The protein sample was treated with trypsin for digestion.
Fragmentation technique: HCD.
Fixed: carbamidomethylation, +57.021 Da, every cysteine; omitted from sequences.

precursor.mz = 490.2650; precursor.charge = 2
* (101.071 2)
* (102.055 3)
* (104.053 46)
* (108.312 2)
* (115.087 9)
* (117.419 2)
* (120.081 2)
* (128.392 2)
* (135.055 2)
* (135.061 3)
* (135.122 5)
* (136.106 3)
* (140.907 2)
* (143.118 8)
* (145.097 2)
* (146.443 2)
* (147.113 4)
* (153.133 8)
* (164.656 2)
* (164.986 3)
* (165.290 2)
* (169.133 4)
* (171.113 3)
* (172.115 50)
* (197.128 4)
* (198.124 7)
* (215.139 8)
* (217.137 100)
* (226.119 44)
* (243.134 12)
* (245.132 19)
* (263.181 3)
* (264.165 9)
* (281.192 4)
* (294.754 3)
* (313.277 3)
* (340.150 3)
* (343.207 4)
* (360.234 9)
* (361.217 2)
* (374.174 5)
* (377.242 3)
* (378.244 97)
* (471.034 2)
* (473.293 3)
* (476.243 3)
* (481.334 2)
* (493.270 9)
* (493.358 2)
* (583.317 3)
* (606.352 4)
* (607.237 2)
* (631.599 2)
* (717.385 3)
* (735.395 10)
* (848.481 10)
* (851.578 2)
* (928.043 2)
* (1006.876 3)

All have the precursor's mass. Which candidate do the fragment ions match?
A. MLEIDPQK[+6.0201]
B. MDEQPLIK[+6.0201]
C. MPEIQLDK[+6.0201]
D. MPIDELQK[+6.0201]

A, namely MLEIDPQK[+6.0201].

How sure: 0.99
Identified fragments: y(1) at 153.133 | y(2) at 281.192 | y(3) at 378.244 | y(4) at 493.270 | y(5) at 606.352 | y(6) at 735.395 | y(7) at 848.481 | b(2) at 245.132 | b(3) at 374.174 | y(1)-H2O at 135.122 | y(1)-NH3 at 136.106 | y(2)-H2O at 263.181 | y(2)-NH3 at 264.165 | y(3)-H2O at 360.234 | y(3)-NH3 at 361.217 | y(4)-NH3 at 476.243 | y(6)-H2O at 717.385 | a(2) at 217.137 | internal PQ-CO at 198.124 | internal LE-CO at 215.139 | internal PQ at 226.119 | internal LE at 243.134 | immonium Q at 101.071 | immonium E at 102.055 | immonium M at 104.053